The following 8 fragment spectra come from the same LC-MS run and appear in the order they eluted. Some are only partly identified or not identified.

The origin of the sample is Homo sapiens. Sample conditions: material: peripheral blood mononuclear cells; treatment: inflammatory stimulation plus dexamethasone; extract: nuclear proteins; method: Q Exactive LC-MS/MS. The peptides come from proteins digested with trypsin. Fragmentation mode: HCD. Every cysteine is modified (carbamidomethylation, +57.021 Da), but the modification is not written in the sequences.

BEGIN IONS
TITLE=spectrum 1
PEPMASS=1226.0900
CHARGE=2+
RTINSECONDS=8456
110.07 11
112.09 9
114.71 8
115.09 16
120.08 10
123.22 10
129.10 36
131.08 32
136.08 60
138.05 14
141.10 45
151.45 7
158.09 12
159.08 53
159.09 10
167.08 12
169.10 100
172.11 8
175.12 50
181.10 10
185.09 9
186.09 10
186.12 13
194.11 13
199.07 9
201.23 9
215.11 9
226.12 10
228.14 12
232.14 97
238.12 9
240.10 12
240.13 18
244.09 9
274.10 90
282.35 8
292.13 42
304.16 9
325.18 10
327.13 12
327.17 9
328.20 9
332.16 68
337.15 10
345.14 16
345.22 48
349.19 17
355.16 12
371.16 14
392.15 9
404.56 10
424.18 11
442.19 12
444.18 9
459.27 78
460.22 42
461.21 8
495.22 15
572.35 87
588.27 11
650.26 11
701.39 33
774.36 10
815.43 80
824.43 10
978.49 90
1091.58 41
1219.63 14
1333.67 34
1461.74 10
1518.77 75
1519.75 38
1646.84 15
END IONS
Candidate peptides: {"SADAPAYQQGQNQLYNELNLGR picked at isotope +1": "fairly confident"}
Modifications: none | Calculated monoisotopic mass: 2449.1622 Da | Intensity explained: 77% | Organism: Homo sapiens
Interpreted peaks: 175.12 [y1], 232.14 [y2], 345.22 [y3], 459.27 [y4], 572.35 [y5], 701.39 [y6], 815.43 [y7], 978.49 [y8], 1091.58 [y9], 1219.63 [y10], 1333.67 [y11], 1461.74 [y12], 1518.77 [y13], 1646.84 [y14], 159.08 [b2], 274.10 [b3], 345.14 [b4], 442.19 [b5], 158.09 [y1-NH3], 215.11 [y2-NH3], 328.20 [y3-NH3], 327.13 [b4-H2O], 424.18 [b5-H2O], 495.22 [b6-H2O], 131.08 [a2], 141.10 [int(AP-CO)], 169.10 [int(AP)], 186.09 [int(QG)], 228.14 [int(LN)], 240.13 [int(APA)], 244.09 [int(NE)], 292.13 [int(YQ)], 332.16 [int(PAY)], 355.16 [int(ADAP)], 460.22 [int(PAYQ)], 112.09 [immonium R-NH3], 136.08 [immonium Y]

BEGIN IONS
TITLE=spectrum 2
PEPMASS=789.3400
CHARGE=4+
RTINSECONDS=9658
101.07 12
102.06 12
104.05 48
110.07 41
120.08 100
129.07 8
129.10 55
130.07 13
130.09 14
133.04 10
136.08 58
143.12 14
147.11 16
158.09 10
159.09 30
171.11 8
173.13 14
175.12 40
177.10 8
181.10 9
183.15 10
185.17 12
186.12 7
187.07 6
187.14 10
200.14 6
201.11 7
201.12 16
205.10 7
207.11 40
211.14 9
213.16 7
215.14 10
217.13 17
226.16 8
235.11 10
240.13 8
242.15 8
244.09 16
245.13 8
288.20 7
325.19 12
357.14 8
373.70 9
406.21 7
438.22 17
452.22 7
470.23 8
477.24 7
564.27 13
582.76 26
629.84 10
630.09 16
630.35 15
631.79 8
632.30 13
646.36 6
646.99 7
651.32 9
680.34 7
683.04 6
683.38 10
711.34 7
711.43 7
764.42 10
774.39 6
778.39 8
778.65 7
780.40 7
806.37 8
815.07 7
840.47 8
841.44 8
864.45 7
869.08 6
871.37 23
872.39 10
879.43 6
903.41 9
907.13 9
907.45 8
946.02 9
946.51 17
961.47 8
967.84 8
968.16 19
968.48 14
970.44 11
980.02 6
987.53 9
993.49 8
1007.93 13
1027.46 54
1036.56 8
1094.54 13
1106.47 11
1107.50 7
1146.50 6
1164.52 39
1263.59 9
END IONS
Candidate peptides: {"(ac)-MPFGELM(ox)FESSSSCGWVHGVCFSASGSR": "leaning", "(ac)-M(ox)PFGELMFESSSSCGWVHGVCFSASGSR": "doubtful"}
Organism: Homo sapiens
Interpreted peaks, taking the likeliest candidate: 175.12 [y1], 406.21 [y4], 477.24 [y5], 564.27 [y6], 711.34 [y7], 871.37 [y8], 970.44 [y9], 1027.46 [y10], 1164.52 [y11], 582.76 [y11²⁺], 1263.59 [y12], 632.30 [y12²⁺], 1007.93 [y19²⁺], 158.09 [y1-NH3], 245.13 [y2-NH3], 1146.50 [y11-H2O], 102.06 [immonium E], 104.05 [immonium M], 110.07 [immonium H], 120.08 [immonium F], 133.04 [immonium C(cam)], 159.09 [immonium W]

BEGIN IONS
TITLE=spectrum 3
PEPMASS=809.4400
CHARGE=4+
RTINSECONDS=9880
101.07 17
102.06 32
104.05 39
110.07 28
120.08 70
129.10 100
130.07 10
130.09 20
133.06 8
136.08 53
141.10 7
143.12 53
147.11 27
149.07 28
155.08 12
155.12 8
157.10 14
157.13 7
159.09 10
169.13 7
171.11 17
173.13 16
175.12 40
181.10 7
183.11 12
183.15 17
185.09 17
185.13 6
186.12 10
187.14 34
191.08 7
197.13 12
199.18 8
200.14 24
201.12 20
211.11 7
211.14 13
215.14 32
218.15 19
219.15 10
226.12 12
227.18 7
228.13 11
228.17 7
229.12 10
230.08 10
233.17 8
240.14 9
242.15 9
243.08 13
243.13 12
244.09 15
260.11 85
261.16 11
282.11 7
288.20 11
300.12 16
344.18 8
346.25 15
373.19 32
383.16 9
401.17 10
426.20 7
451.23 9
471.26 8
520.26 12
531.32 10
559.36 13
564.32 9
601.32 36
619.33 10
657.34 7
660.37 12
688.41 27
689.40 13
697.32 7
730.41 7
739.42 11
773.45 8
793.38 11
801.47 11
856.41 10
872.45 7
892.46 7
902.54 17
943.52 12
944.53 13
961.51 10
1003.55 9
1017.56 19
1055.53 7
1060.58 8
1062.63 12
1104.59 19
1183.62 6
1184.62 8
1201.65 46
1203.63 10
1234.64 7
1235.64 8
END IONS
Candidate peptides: {"MQIFVKTLTGKTITLEVEPSDTIENVKAK picked at isotope +1": "fairly confident"}
Modifications: none | Calculated monoisotopic mass: 3232.7629 Da | Intensity explained: 50%
Interpreted peaks: 147.11 [y1], 218.15 [y2], 346.25 [y3], 559.36 [y5], 688.41 [y6], 801.47 [y7], 902.54 [y8], 1017.56 [y9], 1104.59 [y10], 1201.65 [y11], 601.32 [y11²⁺], 943.52 [y17²⁺], 260.11 [b2], 373.19 [b3], 520.26 [b4], 619.33 [b5], 129.10 [y1-H2O], 130.09 [y1-NH3], 200.14 [y2-H2O], 201.12 [y2-NH3], 1183.62 [y11-H2O], 1184.62 [y11-NH3], 657.34 [y12-NH3²⁺], 243.08 [b2-NH3], 730.41 [b6-NH3], 944.53 [b8-NH3], 773.45 [b14-NH3²⁺], 282.11 [int(PSD-H2O)], 300.12 [int(PSD)], 344.18 [int(TLE)], 401.17 [int(PSDT)], 471.26 [int(ENVK)], 101.07 [immonium Q], 102.06 [immonium E], 104.05 [immonium M], 120.08 [immonium F]

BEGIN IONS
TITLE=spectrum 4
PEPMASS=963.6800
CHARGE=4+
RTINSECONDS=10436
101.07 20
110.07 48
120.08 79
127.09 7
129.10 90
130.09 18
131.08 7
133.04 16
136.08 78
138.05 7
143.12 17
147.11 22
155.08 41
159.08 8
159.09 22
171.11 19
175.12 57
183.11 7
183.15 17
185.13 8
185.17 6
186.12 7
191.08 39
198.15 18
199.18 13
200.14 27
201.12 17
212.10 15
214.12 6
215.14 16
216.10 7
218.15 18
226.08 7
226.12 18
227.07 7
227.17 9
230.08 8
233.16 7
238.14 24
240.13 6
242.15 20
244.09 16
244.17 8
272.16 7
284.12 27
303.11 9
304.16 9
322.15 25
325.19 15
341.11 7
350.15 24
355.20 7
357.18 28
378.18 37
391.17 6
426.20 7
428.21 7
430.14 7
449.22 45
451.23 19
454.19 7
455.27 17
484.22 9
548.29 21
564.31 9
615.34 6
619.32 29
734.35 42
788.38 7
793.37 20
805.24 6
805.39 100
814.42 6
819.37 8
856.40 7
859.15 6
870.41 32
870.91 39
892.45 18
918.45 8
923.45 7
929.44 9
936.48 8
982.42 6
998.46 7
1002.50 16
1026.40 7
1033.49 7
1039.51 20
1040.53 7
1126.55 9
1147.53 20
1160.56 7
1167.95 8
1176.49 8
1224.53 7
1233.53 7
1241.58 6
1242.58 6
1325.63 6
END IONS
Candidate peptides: {"YWCN(deam)DGKTPGAVNACHLSCSALLQDNIADAVACAK": "leaning", "YWCNDGKTPGAVN(deam)ACHLSCSALLQDNIADAVACAK": "doubtful"}
Interpreted peaks, taking the likeliest candidate: 147.11 [y1], 218.15 [y2], 378.18 [y3], 449.22 [y4], 548.29 [y5], 619.32 [y6], 734.35 [y7], 805.39 [y8], 1147.53 [y11], 350.15 [b2], 1026.40 [b8], 129.10 [y1-H2O], 130.09 [y1-NH3], 200.14 [y2-H2O], 201.12 [y2-NH3], 451.23 [y9-NH3²⁺], 1242.58 [y23-H2O²⁺], 322.15 [a2], 226.12 [int(PGA)], 242.15 [int(AVA)], 272.16 [int(SAL)], 303.11 [int(ACA)], 325.19 [int(PGAV)], 357.18 [int(LQD)], 101.07 [immonium Q], 110.07 [immonium H], 133.04 [immonium C(cam)], 136.08 [immonium Y], 159.09 [immonium W]

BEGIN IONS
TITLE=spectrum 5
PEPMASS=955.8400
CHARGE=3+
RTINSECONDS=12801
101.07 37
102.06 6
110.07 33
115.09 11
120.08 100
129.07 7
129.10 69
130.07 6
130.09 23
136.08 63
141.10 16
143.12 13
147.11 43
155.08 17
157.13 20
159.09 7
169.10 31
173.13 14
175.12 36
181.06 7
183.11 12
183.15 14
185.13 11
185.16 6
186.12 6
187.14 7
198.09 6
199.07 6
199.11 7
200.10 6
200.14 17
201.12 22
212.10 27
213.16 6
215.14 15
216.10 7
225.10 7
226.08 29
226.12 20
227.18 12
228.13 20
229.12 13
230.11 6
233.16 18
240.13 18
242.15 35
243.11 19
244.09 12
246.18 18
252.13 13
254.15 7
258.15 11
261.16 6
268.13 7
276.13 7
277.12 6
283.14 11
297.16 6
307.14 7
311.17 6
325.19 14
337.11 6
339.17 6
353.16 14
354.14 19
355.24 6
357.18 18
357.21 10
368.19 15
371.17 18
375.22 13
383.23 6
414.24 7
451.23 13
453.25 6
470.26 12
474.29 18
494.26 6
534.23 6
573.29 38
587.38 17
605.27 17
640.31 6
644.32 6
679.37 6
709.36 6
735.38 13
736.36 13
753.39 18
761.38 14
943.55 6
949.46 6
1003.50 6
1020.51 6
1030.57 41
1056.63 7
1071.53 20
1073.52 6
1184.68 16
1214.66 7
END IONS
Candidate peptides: {"QNQPTAIIQVEDQNTGAIENIIVEVK picked at isotope +1": "fairly confident"}
Modifications: none | Calculated monoisotopic mass: 2863.4927 Da | Intensity explained: 36% | Organism: Homo sapiens
Interpreted peaks: 147.11 [y1], 246.18 [y2], 375.22 [y3], 474.29 [y4], 587.38 [y5], 943.55 [y8], 1056.63 [y9], 1184.68 [y11], 243.11 [b2], 371.17 [b3], 640.31 [b6], 753.39 [b7], 129.10 [y1-H2O], 130.09 [y1-NH3], 357.21 [y3-H2O], 225.10 [b2-H2O], 226.08 [b2-NH3], 353.16 [b3-H2O], 354.14 [b3-NH3], 735.38 [b7-H2O], 736.36 [b7-NH3], 101.07 [a1], 212.10 [int(TGA-H2O)], 230.11 [int(TGA)], 242.15 [int(GAI)], 339.17 [int(QVE-H2O)], 355.24 [int(IIQ)], 357.18 [int(QVE)], 383.23 [int(PTAI)], 470.26 [int(IQVE)], 102.06 [immonium E]

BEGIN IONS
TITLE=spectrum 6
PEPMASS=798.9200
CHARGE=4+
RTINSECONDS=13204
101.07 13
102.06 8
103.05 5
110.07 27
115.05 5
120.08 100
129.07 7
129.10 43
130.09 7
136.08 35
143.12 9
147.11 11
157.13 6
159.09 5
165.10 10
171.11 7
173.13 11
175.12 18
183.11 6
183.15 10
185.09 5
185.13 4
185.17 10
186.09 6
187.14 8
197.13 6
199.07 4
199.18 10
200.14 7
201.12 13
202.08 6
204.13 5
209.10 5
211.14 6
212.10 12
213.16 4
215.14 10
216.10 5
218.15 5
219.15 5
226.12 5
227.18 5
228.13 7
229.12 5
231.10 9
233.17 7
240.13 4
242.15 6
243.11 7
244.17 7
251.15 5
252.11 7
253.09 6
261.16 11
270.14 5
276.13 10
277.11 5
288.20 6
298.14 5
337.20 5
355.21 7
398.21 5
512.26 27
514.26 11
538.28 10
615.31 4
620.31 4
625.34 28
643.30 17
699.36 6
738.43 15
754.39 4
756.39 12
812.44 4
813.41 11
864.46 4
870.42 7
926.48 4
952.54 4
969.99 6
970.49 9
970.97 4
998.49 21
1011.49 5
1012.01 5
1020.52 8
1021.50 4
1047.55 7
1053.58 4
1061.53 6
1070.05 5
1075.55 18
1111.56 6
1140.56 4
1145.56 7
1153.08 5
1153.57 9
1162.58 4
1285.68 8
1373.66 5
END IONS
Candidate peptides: {"RLEDELGGQFLDLSLHDTVTTLILGGHNK picked at isotope +1": "fairly confident"}
Modifications: none | Calculated monoisotopic mass: 3190.6622 Da | Intensity explained: 50% | Organism: Homo sapiens
Interpreted peaks: 147.11 [y1], 261.16 [y2], 398.21 [y3], 512.26 [y5], 625.34 [y6], 738.43 [y7], 952.54 [y9], 514.26 [b4], 643.30 [b5], 756.39 [b6], 813.41 [b7], 870.42 [b8], 998.49 [b9], 1145.56 [b10], 1373.66 [b12], 969.99 [b17²⁺], 1020.52 [b18²⁺], 1070.05 [b19²⁺], 129.10 [y1-H2O], 130.09 [y1-NH3], 1011.49 [b18-H2O²⁺], 1012.01 [b18-NH3²⁺], 1061.53 [b19-NH3²⁺], 1111.56 [b20-H2O²⁺], 1162.58 [b21-NH3²⁺], 615.31 [a5], 228.13 [int(LGG)], 243.11 [int(GGQ)], 252.11 [int(GGH)], 101.07 [immonium Q], 102.06 [immonium E], 110.07 [immonium H], 120.08 [immonium F], 970.49 [b17²⁺ 13C]

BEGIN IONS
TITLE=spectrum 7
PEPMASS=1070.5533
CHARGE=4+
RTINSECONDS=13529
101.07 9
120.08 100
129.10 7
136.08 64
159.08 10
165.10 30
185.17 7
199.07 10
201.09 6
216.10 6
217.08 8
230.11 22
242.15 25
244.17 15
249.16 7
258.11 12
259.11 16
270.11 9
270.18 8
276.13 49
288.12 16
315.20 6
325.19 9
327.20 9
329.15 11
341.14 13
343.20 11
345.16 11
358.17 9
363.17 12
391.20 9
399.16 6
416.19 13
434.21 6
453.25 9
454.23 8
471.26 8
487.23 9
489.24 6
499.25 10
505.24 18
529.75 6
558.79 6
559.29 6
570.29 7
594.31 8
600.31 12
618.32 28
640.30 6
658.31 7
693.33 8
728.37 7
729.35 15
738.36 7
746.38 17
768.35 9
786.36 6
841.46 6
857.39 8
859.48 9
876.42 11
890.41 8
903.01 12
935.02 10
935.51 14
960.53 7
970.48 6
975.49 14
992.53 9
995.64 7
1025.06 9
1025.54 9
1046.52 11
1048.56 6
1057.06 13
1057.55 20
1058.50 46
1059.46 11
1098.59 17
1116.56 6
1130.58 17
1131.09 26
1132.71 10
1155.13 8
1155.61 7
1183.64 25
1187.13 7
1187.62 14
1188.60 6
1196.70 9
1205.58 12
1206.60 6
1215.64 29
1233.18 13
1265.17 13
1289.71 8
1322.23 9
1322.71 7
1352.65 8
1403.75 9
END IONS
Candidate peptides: {"FQSAAIGALQEASEAYLVGLFEDTNLCAIHAKRVTIM(ox)PK": "confident"}
Modifications: oxidation on M37 | Calculated monoisotopic mass: 4278.1817 Da | Intensity explained: 66% | Organism: Homo sapiens
Interpreted peaks: 244.17 [y2], 391.20 [y3], 1196.70 [y10], 935.02 [y16²⁺], 992.53 [y17²⁺], 1057.06 [y18²⁺], 1130.58 [y19²⁺], 1187.13 [y20²⁺], 1215.64 [y21²⁺], 1265.17 [y22²⁺], 276.13 [b2], 363.17 [b3], 434.21 [b4], 505.24 [b5], 618.32 [b6], 746.38 [b8], 859.48 [b9], 1116.56 [b11], 1187.62 [b12], 129.10 [y1-H2O], 327.20 [y3-CH4SO], 995.64 [y9-CH4SO], 903.01 [y16-CH4SO²⁺], 960.53 [y17-CH4SO²⁺], 1025.06 [y18-CH4SO²⁺], 1098.59 [y19-CH4SO²⁺], 1155.13 [y20-CH4SO²⁺], 1183.64 [y21-CH4SO²⁺], 1233.18 [y22-CH4SO²⁺], 259.11 [b2-NH3], 345.16 [b3-H2O], 416.19 [b4-H2O], 487.23 [b5-H2O], 600.31 [b6-H2O], 658.31 [b7-NH3], 728.37 [b8-H2O], 729.35 [b8-NH3], 841.46 [b9-H2O], 159.08 [int(SA)], 199.07 [int(SE-H2O)], 201.09 [int(EA)], 216.10 [int(QS)], 217.08 [int(SE)], 230.11 [int(SAA)], 242.15 [int(LQ)], 258.11 [int(QE)], 270.18 [int(LVG)], 288.12 [int(EAS)], 329.15 [int(QEA)], 343.20 [int(SAAI)], 358.17 [int(QSAA)], 101.07 [immonium Q], 120.08 [immonium F], 136.08 [immonium Y], 1131.09 [y19²⁺ 13C]

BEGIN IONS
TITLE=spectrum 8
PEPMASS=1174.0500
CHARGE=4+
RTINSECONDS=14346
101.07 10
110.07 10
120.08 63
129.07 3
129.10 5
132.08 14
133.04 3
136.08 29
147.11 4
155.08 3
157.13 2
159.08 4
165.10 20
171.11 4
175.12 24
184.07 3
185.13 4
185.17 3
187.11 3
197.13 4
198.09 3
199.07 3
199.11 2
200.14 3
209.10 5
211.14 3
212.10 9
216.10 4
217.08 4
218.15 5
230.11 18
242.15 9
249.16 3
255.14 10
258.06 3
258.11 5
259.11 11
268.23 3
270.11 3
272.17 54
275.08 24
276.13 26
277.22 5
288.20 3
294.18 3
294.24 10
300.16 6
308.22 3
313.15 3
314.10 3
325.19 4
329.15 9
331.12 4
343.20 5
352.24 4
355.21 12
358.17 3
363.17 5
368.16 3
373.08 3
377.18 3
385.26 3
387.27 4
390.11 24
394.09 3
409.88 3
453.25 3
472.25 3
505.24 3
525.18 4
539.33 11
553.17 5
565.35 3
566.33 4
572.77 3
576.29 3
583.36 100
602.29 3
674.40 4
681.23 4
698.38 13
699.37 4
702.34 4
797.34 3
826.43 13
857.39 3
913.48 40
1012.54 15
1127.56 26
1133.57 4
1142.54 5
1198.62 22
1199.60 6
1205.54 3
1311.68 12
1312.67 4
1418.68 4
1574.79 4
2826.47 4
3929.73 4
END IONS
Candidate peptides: {"NCDYQQEADNSCIYVNKITHEVDELTQIIADVSQDPTLPR picked at isotope +1": "tentative", "NCDYQQEADN(deam)SCIYVNKITHEVDELTQIIADVSQDPTLPR": "doubtful", "NCDYQQEADNSCIYVN(deam)KITHEVDELTQIIADVSQDPTLPR": "doubtful", "NCDYQQ(deam)EADNSCIYVNKITHEVDELTQIIADVSQDPTLPR": "doubtful"}
Organism: Homo sapiens
Interpreted peaks, taking the likeliest candidate: 175.12 [y1], 272.17 [y2], 385.26 [y3], 583.36 [y5], 698.38 [y6], 826.43 [y7], 913.48 [y8], 1012.54 [y9], 1127.56 [y10], 1198.62 [y11], 1311.68 [y12], 275.08 [b2], 390.11 [b3], 553.17 [b4], 681.23 [b5], 255.14 [y2-NH3], 565.35 [y5-H2O], 566.33 [y5-NH3], 258.06 [b2-NH3], 373.08 [b3-NH3], 157.13 [int(IA-CO)], 171.11 [int(PT-CO)], 185.13 [int(IA)], 187.11 [int(VS)], 198.09 [int(SQ-H2O)], 199.11 [int(PT)], 211.14 [int(LP)], 212.10 [int(TQ-H2O)], 216.10 [int(SQ)], 230.11 [int(TQ)], 242.15 [int(QI)], 258.11 [int(QE)], 300.16 [int(IAD)], 325.19 [int(LTQ-H2O)], 329.15 [int(QEA)], 331.12 [int(SQD)], 343.20 [int(LTQ)], 368.16 [int(THE)], 101.07 [immonium Q], 110.07 [immonium H], 133.04 [immonium C(cam)], 136.08 [immonium Y]